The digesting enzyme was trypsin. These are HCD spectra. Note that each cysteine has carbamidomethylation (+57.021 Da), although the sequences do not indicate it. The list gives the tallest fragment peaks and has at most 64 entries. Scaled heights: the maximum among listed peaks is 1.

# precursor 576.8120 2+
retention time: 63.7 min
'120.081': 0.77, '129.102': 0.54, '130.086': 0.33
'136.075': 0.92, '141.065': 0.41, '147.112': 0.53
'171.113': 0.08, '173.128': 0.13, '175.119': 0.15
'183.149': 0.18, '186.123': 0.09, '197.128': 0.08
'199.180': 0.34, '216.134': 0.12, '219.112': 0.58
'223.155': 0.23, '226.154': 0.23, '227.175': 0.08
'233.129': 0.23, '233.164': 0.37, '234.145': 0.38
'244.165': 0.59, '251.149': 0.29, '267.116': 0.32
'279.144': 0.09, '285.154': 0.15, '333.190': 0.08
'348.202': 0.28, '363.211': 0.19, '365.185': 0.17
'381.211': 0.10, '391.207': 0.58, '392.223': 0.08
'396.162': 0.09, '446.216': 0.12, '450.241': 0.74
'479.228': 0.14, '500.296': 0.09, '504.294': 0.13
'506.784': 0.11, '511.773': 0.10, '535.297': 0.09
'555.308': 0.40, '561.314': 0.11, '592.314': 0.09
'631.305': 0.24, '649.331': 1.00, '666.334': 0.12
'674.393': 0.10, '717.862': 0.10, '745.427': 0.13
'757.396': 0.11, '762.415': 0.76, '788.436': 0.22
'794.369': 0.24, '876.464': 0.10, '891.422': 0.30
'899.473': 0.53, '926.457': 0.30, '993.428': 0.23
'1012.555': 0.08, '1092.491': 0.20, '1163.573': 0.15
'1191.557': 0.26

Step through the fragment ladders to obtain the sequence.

The precursor at m/z 576.8120 with charge 2+ has a neutral mass of 1151.609 Da.

Start at 19.018 (water plus a proton) and follow the y series from the C-terminus:
y1 147.112: +128.094 = K
y2 234.145: +87.033 = S
y3 365.185: +131.040 = M
y4 479.228: +114.043 = N
y5 592.314: +113.086 = L/I
y6 649.331: +57.017 = G
y7 762.415: +113.084 = L/I
y8 899.473: +137.058 = H
y9 1012.555: +113.082 = L/I
MH+ - last y ion: 140.06 = P with the terminal +43.01

b series, read from the N-terminus, beginning at a proton (1.007):
b1 141.065: +140.058 = P with the terminal +43.01
b3 391.207: +250.142 = perhaps H + L/I (order unknown)
b4 504.294: +113.087 = L/I
b5 561.314: +57.020 = G
b6 674.393: +113.079 = L/I
b7 788.436: +114.043 = N
What is left from the last b ion to MH+ less water: 346.17 = a gap (residues unknown)

The match is the peptide (+43.01)-PLHIGLNMSK. Its calculated mass is 1151.612 Da. These steps cannot tell L from I.

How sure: 0.99
Identified fragments: 147.112 -> y1 | 234.145 -> y2 | 365.185 -> y3 | 479.228 -> y4 | 592.314 -> y5 | 649.331 -> y6 | 762.415 -> y7 | 899.473 -> y8 | 450.241 -> y8^2 | 1012.555 -> y9 | 506.784 -> y9^2 | 141.065 -> b1 | 391.207 -> b3 | 504.294 -> b4 | 561.314 -> b5 | 674.393 -> b6 | 788.436 -> b7 | 129.102 -> y1-H2O | 130.086 -> y1-NH3 | 216.134 -> y2-H2O | 226.154 -> a2 | 363.211 -> a3 | 171.113 -> internal IG | 223.155 -> internal LH-CO | 251.149 -> internal LH | 285.154 -> internal GLN